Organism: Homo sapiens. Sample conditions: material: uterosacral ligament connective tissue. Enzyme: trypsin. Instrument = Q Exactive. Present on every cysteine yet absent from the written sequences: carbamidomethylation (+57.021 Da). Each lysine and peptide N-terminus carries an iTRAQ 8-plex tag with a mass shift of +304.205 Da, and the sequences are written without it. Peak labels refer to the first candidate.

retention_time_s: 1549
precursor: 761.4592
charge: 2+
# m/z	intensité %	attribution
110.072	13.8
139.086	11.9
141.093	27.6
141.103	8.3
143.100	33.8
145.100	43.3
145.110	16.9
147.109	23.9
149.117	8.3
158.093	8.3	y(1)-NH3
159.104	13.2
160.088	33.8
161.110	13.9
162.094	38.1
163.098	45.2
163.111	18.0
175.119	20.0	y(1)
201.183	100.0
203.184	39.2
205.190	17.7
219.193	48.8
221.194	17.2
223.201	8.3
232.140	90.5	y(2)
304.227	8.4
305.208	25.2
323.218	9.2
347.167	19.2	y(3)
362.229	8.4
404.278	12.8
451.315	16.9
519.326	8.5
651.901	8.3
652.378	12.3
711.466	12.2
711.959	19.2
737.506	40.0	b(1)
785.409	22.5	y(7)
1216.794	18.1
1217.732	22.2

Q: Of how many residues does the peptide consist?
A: It contains 8 residues.

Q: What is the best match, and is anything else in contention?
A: KPELVN(+0.98)GR
How sure: 0.98